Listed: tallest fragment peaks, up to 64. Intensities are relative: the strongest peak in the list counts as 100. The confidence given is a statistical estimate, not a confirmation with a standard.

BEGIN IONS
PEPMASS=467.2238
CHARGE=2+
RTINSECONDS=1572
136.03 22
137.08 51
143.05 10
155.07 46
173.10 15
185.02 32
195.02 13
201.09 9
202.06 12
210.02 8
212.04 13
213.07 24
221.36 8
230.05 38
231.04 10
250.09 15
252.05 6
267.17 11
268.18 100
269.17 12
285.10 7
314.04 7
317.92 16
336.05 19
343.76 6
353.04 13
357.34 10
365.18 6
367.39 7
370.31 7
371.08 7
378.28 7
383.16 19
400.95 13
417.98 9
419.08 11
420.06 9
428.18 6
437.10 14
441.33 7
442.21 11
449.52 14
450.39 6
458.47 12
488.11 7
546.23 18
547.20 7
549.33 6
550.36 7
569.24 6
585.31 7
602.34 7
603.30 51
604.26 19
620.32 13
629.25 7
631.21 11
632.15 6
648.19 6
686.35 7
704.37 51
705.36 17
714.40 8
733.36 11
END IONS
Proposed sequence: DNTGYDLK[+8.0142], near certain
Formula: C33[13C]6H60N8[15N]2O16; Precursor mass error: -0.0 ppm; Intensity explained: 57%; Cleavages seen: 6 of 7; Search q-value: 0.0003
Annotation: 136.03 = Y immonium; 137.08 = y1-H2O; 155.07 = y1; 202.06 = a2; 212.04 = b2-H2O; 213.07 = b2-NH3; 230.05 = b2; 250.09 = y2-H2O; 268.18 = y2; 314.04 = b3-NH3; 365.18 = y3-H2O; 371.08 = b4-NH3; 383.16 = y3; 458.47 = parent-H2O++; 546.23 = y4; 547.20 = y4 isotope; 585.31 = y5-H2O; 603.30 = y5; 604.26 = y5 isotope; 648.19 = b6-H2O; 686.35 = y6-H2O; 704.37 = y6; 705.36 = y6 isotope

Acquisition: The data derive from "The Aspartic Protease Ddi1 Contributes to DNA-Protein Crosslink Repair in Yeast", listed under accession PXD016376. Source species: Saccharomyces cerevisiae. Recorded for this sample: material: chromatin fraction. Protease for the digest: trypsin. Tandem mass spectra were obtained on Orbitrap Fusion by means of HCD fragmentation. Fragment tolerance: 0.5 m/z.